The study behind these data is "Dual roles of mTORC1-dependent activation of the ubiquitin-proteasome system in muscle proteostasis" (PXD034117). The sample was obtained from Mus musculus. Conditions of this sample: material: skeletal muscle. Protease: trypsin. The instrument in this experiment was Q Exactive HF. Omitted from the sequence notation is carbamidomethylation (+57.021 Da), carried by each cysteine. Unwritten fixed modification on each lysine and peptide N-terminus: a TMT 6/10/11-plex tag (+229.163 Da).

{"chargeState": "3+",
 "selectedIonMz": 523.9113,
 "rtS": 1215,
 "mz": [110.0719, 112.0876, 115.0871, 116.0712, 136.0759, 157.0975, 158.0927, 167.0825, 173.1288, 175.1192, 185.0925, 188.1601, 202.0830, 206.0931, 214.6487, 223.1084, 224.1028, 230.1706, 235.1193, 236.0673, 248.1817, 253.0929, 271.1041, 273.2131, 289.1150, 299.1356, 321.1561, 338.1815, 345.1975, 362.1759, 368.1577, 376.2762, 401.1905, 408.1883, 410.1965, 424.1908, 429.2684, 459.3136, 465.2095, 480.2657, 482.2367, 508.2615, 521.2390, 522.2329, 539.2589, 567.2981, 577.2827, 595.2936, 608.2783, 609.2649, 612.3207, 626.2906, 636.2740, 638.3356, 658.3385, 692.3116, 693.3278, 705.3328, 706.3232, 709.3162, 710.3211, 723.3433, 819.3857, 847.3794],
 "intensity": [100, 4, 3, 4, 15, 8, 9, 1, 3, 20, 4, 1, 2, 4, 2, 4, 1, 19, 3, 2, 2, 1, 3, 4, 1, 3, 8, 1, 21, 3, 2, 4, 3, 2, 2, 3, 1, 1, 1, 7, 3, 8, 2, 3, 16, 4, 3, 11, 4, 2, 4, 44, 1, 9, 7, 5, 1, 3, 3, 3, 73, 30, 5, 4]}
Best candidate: DYSDHPSGGSYR
Confidence: 0.99
Error: +4.0 ppm; Intensity explained: 86%; Observed mass: 1568.712 Da
Fragment matches: Imm-H = 110.0719, Imm-R-NH3 = 112.0876, Imm-Y = 136.0759, internal PS-CO = 157.0975, y1-NH3 = 158.0927, internal PS-H2O = 167.0825, y1 = 175.1192, internal PS = 185.0925, internal SGG = 202.0830, whole tag = 230.1706, internal HP = 235.1193, internal DH = 253.0929, internal SGGS = 289.1150, internal PSGG = 299.1356, y2-NH3 = 321.1561, y2 = 338.1815, b1 = 345.1975, y7++ = 362.1759, y3-NH3 = 408.1883, b5++ = 424.1908, y4-NH3 = 465.2095, a2 = 480.2657, y4 = 482.2367, b2 = 508.2615, y5-NH3 = 522.2329, y5 = 539.2589, a3 = 567.2981, b3-H2O = 577.2827, b3 = 595.2936, y6-H2O = 608.2783, y6-NH3 = 609.2649, y6 = 626.2906, b4-H2O = 692.3116, y7-H2O = 705.3328, y7-NH3 = 706.3232, b4 = 710.3211, y7 = 723.3433, a5 = 819.3857, b5 = 847.3794